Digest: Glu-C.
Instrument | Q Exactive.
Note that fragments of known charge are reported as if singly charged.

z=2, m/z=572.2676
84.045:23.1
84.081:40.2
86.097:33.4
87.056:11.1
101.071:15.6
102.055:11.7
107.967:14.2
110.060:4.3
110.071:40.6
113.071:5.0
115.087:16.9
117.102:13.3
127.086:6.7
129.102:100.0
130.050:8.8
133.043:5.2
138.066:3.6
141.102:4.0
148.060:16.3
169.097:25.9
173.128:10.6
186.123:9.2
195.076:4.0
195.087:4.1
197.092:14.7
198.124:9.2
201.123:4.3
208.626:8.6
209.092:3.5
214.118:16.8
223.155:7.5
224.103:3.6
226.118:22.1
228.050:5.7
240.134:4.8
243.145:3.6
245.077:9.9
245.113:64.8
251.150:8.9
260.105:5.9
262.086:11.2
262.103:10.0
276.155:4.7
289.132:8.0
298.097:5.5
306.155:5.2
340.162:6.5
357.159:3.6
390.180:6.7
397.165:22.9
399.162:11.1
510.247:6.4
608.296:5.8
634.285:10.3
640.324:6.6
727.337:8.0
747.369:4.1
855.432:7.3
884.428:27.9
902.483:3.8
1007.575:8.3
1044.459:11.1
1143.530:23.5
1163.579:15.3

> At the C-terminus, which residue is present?
E = glutamate.

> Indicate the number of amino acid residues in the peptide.
Number of residues: 9.

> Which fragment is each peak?
148.06,y1
245.11,y2
634.29,y5
747.37,y6
884.43,y7
1044.46,y8
260.11,b2
397.17,b3
510.25,b4
306.16,b5(2+)
130.05,y1-H2O
1143.53,p
390.18,int TC[+57.0215]K
84.05,immonium E-H2O
84.08,immonium K-NH3
86.10,immonium L/I
102.06,immonium E
110.07,immonium H
133.04,immonium C(cam)

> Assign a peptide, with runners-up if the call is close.
VC[+57.0215]HITC[+57.0215]KPE
How sure: very strong
Close rivals: -

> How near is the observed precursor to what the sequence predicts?
Theoretical m/z 572.2679; mass error -0.5 ppm.

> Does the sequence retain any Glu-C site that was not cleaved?
Missed cleavages: none.